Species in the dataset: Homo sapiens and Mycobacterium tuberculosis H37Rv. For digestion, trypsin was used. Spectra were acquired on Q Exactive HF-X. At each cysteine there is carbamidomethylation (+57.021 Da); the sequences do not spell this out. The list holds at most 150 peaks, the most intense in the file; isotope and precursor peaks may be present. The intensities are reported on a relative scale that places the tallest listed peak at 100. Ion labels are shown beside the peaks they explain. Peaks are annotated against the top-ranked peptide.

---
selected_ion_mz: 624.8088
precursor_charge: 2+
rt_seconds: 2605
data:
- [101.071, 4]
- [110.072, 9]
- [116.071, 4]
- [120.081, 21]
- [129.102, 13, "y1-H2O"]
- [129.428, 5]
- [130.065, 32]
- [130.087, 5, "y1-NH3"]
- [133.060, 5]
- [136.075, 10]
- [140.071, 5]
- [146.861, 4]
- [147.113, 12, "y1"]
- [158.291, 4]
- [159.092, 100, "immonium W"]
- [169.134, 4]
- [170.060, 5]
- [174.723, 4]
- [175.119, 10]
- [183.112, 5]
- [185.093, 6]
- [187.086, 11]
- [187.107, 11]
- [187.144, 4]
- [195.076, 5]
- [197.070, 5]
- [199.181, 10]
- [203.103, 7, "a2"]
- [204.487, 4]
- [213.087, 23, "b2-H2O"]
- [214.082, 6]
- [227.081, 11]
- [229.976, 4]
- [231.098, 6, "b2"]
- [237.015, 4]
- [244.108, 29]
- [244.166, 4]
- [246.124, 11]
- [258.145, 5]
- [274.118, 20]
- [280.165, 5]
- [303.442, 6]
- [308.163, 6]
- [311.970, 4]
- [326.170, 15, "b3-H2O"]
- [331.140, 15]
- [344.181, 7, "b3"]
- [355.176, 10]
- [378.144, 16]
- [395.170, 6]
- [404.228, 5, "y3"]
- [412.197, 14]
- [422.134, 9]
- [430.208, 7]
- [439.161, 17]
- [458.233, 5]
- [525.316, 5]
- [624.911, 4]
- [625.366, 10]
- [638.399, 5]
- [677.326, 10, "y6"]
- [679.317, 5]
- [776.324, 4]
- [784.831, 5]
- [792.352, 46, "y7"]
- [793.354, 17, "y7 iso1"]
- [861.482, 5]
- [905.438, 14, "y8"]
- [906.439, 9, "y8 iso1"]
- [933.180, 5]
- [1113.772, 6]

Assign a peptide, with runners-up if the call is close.
ETLIDGTDWAK, probability 99%

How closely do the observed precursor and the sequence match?
Error in ppm: -0.3 (calculated m/z 624.8090).